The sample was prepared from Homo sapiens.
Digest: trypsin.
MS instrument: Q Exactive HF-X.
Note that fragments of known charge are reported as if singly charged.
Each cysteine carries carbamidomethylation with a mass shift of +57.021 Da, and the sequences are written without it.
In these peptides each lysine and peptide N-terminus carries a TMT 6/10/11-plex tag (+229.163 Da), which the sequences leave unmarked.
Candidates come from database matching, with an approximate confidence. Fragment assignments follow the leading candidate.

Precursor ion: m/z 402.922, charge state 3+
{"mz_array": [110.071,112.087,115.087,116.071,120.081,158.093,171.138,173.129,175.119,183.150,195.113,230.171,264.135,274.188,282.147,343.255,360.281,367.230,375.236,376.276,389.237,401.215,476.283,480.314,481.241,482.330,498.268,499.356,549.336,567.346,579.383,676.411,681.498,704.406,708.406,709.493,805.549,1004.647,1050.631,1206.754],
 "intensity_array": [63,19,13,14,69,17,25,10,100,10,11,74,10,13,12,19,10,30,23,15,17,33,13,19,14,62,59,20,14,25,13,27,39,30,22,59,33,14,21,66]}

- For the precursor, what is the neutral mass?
  1205.744 Da, which is the difference m/z − 1.00728 multiplied by 3.

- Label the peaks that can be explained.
  112.087 (imm(R-NH3)), 158.093 (y1-NH3), 175.119 (y1), 230.171 (intact tag), 343.255 (b1), 401.215 (y3), 481.241 (y4-NH3), 482.330 (b2-NH3), 498.268 (y4), 499.356 (b2), 579.383 (b3-NH3), 681.498 (a4), 708.406 (y6), 709.493 (b4), 1206.754 (precursor)

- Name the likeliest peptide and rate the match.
  LRPLPPER, 0.99

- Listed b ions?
  b1, b2 and b4.

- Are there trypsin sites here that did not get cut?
  There are none.

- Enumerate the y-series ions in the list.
  y1, y3, y4 and y6.

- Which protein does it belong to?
  UDP-N-acetylhexosamine pyrophosphorylase-like protein 1 (UAP1L1, Q3KQV9), residues 71 to 78.